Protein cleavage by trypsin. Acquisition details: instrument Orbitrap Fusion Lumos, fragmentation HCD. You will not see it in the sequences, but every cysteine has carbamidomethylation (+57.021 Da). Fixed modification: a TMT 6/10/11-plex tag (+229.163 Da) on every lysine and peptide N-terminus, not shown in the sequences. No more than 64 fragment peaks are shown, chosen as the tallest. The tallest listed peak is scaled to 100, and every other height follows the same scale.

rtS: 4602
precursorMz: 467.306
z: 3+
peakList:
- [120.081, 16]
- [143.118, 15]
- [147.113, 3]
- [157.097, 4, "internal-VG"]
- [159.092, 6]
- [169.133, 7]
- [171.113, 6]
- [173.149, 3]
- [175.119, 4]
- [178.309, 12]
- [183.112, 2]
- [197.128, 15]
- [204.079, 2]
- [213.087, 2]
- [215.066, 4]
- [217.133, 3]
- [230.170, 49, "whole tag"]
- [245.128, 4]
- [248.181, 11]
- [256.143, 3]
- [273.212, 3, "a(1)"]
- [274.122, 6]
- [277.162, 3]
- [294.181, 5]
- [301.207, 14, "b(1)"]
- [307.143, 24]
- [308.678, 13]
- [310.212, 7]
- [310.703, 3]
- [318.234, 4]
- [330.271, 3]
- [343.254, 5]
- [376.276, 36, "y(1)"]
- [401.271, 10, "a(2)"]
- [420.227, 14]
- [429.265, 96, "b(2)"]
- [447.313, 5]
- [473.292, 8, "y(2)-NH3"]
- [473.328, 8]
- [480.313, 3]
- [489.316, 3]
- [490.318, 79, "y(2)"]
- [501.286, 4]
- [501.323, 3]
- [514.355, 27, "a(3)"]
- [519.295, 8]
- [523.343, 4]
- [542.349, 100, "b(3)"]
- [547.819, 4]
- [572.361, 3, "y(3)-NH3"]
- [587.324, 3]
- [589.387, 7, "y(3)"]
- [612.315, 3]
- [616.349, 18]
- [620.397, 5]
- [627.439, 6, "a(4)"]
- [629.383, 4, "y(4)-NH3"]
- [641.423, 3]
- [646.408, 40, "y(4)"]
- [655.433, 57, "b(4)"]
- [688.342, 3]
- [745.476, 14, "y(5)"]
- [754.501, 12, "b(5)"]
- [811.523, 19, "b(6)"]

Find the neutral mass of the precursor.
Multiplying (m/z − 1.00728) by 3 gives a neutral mass of 1398.896 Da.

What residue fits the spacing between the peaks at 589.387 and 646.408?
That is a gap of 57.021, so it matches glycine (G) (residue mass 57.021).

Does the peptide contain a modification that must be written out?
None.

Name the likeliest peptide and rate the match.
AQILVGVNK (0.99)

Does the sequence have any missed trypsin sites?
No.

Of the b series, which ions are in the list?
b1, b2, b3, b4, b5 and b6.

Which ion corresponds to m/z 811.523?
m/z 811.523 corresponds to b(6), i.e. the first 6 residues (AQILVG), charge 1+.

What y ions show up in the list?
y1, y2, y3, y4 and y5.